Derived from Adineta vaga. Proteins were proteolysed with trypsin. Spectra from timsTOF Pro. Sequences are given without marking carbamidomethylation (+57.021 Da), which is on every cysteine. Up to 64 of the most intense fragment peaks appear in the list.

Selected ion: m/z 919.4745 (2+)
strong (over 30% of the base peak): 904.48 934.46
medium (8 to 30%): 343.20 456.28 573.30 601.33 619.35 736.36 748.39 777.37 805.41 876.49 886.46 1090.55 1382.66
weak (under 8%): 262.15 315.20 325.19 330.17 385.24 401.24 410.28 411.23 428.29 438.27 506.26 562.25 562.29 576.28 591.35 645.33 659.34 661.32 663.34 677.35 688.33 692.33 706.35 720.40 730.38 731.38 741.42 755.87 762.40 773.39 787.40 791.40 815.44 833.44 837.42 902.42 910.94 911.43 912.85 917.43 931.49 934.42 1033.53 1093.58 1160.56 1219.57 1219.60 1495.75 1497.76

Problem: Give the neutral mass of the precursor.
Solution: Multiplying (m/z − 1.00728) by 2 gives a neutral mass of 1836.934 Da.

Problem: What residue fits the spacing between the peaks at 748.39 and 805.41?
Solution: It works out to 57.02, which fits glycine (G) (residue mass 57.02).

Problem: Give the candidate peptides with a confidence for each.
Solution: ATTVVFEGVPTYPDVSR - 99%

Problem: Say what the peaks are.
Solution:
ion	m/z
y_2 +SR	262.15
y_5 +PDV	573.30
y_6 +Y	736.36
y_7 +T	837.42
y_8 +P	934.46
y_9 +V	1033.53
y_10 +G	1090.55
y_11 +E	1219.60
y_15++	833.44
b_6	619.35
b_7 +E	748.39
b_8 +G	805.41
b_9 +V	904.48
y_8-NH3	917.43
b_6-H2O	601.33
b_7-H2O	730.38
b_8-H2O	787.40
b_9-H2O	886.46
a_6	591.35
a_7	720.40
a_9	876.49
internal-TTVV	401.24

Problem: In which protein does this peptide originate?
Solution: acetate--CoA ligase (VCS650_LOCUS12013, A0A814CWF2, Adineta steineri), residues 420 to 436; it is shared, with other genes numbering 9.